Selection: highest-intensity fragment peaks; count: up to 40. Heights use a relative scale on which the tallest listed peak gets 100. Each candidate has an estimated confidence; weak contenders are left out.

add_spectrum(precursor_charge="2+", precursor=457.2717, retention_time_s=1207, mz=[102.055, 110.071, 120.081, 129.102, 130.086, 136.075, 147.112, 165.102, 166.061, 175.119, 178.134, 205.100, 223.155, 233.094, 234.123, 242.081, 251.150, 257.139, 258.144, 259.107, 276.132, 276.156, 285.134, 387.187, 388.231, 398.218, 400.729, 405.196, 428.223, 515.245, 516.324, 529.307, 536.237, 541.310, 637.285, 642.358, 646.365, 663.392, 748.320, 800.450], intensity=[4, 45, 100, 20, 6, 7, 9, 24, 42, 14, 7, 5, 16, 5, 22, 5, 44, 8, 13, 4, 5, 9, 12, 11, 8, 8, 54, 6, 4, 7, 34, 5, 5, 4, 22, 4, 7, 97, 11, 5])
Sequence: IHFKVNR
Probability: 0.99
Modifications: none | Calculated monoisotopic mass: 912.5294 Da | Precursor mass error: -0.6 ppm | Explained intensity: 63% | Protein: Rho GDP-dissociation inhibitor 2 (ARHGDIB, P52566) | Residues: 111-117 | Observed mass: 912.529 Da | Order not shown by the fragments: V5-N6
Peak annotations: y1 +R = 175.119; y3 +VN = 388.231; y4 +K = 516.324; y5 +F = 663.392; y6 +H = 800.450; y6^2 = 400.729; b2 +IH = 251.150; b3 +F = 398.218; y5-NH3 = 646.365; a2 = 223.155; HF-CO internal = 257.139; HF internal = 285.134; immonium H = 110.071; immonium F = 120.081

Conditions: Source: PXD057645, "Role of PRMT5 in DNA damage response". The sample comes from Homo sapiens. The study examines PRMT5, a symmetric arginine dimethyltransferase, and its interacting nuclear and mitochondrial proteins in human cells, and evaluates arginine methylation of these partners. Sample details: treatment: untreated. Digestion of the proteins employed trypsin. Fragmentation: HCD; instrument: Orbitrap Exploris 240.